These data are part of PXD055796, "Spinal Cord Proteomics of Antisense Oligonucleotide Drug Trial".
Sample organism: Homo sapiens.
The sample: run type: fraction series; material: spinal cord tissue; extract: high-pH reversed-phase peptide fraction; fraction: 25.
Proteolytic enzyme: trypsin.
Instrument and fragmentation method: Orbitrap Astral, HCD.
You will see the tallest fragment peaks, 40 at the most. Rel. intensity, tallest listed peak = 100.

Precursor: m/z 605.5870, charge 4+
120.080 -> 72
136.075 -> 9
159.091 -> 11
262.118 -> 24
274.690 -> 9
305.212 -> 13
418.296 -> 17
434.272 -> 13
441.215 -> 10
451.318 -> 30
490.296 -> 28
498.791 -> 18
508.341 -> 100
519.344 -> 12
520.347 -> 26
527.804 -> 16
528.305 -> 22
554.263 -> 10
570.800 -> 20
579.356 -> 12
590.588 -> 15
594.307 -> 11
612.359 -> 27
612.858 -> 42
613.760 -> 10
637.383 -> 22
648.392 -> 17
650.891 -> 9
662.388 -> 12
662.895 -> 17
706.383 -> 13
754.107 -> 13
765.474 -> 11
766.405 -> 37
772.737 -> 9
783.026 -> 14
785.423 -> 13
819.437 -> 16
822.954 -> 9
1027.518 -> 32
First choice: [TMTpro]-QGFEFNIMVVGQSGLGK[TMTpro]
ID confidence: 90%
PTMs: a TMTpro tag on the N-terminus and a TMTpro tag on K17
Molecular formula: C97[13C]14H177N23[15N]4O30S
Precursor mass error: -1.5 ppm
Backbone bonds with an ion: 6 of 16
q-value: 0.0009
Source protein: Septin-9 (SEPTIN9, Q9UHD8)
Taxon: Homo sapiens
Observed mass: 2418.319 Da
Order not shown by the fragments: Q1-G2, F3-E4, F5-N6, I7-Q12, S13-L15
Peaks accounted for: 120.08 (imm(F)), 305.21 (whole tag), 451.32 (y1+), 490.30 (b2+), 508.34 (y2+), 765.47 (y5+), 766.41 (b4+), 1027.52 (b6+)